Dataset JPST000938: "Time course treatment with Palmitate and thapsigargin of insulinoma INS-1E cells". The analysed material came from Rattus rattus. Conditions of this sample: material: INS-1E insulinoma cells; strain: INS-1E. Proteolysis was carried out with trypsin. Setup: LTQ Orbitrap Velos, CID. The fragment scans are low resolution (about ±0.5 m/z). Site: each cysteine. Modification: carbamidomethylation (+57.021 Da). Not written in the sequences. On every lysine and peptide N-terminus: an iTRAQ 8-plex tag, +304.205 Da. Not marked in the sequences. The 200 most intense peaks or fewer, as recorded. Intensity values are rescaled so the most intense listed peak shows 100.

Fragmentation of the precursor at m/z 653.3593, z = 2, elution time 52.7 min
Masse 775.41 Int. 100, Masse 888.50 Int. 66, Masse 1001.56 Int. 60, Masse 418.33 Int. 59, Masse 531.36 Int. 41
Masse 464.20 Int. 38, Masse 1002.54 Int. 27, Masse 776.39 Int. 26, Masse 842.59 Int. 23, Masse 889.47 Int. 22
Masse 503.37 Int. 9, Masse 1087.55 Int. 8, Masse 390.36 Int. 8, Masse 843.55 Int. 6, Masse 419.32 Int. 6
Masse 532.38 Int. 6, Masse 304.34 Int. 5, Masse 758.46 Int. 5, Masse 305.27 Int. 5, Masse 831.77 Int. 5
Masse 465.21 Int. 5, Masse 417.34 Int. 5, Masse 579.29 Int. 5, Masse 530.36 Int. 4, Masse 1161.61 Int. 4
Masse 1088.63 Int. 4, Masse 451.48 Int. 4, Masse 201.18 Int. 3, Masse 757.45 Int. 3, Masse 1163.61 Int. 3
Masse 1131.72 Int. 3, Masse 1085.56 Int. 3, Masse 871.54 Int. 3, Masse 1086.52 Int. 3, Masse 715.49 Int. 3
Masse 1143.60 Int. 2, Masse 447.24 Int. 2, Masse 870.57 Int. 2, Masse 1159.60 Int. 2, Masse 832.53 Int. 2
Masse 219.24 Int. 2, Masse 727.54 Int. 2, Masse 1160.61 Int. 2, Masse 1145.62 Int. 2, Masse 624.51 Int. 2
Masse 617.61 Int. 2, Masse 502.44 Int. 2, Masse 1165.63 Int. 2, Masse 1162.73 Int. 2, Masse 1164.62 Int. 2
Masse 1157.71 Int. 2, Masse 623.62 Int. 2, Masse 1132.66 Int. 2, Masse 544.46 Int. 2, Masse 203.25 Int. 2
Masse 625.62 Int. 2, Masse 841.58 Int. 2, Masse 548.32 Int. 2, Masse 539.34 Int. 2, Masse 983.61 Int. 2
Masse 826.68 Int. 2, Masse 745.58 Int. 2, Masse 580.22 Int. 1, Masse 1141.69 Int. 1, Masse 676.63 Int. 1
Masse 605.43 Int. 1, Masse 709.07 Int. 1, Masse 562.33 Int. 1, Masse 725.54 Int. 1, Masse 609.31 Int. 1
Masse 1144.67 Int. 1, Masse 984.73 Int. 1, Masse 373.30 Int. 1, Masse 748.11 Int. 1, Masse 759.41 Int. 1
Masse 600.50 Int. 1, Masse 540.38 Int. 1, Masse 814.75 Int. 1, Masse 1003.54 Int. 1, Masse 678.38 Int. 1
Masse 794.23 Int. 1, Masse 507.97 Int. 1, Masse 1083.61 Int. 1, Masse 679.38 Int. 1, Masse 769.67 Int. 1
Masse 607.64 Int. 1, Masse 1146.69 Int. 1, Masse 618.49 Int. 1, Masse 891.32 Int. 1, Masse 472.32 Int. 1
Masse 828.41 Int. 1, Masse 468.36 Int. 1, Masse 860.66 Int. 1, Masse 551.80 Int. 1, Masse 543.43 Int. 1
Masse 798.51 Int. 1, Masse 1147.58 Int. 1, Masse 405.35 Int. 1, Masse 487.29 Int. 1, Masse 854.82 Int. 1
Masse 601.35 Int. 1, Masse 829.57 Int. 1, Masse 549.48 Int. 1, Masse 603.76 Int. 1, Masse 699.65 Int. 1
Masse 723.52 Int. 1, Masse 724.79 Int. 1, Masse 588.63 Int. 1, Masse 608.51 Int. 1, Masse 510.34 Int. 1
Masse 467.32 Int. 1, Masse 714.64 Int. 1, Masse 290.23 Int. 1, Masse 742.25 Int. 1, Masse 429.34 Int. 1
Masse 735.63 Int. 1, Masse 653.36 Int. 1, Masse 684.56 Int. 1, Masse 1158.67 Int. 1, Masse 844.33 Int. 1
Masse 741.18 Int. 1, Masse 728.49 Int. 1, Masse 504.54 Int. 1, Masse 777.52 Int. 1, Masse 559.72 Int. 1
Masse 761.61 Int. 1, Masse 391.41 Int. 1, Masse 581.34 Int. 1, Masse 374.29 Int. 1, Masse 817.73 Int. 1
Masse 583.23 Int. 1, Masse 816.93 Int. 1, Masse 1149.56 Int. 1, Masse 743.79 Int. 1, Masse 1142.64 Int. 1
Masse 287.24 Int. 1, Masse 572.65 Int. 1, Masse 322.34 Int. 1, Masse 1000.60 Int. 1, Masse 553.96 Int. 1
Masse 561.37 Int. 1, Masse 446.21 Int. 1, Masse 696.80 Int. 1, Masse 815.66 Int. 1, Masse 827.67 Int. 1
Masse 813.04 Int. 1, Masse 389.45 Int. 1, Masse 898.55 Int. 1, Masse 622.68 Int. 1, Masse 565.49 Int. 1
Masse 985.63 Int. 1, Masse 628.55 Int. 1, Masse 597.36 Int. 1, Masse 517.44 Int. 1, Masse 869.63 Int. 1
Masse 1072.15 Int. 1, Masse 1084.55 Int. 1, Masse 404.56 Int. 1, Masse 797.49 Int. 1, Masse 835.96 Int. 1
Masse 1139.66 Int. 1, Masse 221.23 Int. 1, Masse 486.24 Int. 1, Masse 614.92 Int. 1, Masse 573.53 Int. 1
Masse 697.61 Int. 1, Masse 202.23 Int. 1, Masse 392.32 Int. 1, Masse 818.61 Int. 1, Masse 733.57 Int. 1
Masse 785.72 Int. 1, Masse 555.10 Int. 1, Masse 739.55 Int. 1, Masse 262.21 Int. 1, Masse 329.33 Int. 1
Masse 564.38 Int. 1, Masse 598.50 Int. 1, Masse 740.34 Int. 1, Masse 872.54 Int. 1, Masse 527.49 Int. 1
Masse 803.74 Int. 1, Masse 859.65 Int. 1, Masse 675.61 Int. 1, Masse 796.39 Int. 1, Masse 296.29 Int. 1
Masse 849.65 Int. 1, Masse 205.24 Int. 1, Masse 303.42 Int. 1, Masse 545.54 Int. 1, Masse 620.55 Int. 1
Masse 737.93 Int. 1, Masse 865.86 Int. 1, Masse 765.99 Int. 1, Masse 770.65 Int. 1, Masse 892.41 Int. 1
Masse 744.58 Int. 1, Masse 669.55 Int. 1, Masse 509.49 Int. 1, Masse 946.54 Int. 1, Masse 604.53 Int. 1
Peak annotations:
304.34	y2 +ER
464.20	y3 +C
579.29	y4 +D
775.41	y6 +PV
888.50	y7 +L
418.33	b1 +L
531.36	b2 +L
727.54	b4 +PV
842.59	b5 +D
1131.72	b7 +CE
447.24	y3-NH3
757.45	y6-H2O
758.46	y6-NH3
870.57	y7-H2O
871.54	y7-NH3
390.36	a1
503.37	a2
419.32	b1 isotope
465.21	y3 isotope
532.38	b2 isotope
580.22	y4 isotope
728.49	b4 isotope
759.41	y6-NH3 isotope
776.39	y6 isotope
843.55	b5 isotope
872.54	y7-NH3 isotope
889.47	y7 isotope
1132.66	b7 isotope
Best hit: LLPVDCER 99%
Modified residues: only the fixed ones
Formula: C49[13C]7H96N15[15N]O17S
Theoretical neutral mass: 1304.7065 Da
Precursor mass error: -1.9 ppm
Intensity explained: 60%
Order taken from the database: P3-V4